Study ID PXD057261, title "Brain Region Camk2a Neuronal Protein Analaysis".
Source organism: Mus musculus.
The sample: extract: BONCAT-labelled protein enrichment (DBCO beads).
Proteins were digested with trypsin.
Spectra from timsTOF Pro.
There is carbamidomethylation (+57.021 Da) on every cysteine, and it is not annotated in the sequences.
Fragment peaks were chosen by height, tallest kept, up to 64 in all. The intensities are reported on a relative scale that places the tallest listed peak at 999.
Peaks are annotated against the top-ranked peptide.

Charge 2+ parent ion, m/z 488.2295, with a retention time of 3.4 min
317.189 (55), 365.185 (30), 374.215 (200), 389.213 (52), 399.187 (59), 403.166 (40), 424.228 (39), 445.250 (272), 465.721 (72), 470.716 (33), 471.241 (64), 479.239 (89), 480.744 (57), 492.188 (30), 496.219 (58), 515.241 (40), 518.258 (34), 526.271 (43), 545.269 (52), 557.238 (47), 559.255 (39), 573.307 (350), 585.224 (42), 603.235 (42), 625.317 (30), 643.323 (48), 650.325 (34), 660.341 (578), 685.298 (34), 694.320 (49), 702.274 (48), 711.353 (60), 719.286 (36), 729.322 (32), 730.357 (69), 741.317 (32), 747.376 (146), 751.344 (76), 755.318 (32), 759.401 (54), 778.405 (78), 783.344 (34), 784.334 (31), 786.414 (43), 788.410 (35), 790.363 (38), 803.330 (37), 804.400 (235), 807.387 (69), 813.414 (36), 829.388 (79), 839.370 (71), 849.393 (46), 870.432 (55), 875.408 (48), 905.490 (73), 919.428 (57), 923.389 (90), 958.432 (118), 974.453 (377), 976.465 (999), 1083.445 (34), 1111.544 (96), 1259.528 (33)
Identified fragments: 317.189 is y3 +AAR; 374.215 is y4 +G; 445.250 is y5 +A; 573.307 is y6 +Q; 660.341 is y7 +S; 747.376 is y8 +S; 804.400 is y9 +G; 643.323 is y7-NH3; 730.357 is y8-NH3; 365.185 is y8-H2O++; 585.224 is b7-NH3; 783.344 is b10-H2O; 784.334 is b10-NH3
Candidate peptides: {"GNGSSQAGAAR": "high"}
Modifications: none; Elemental formula: C36H62N16O16; Intensity explained: 35%; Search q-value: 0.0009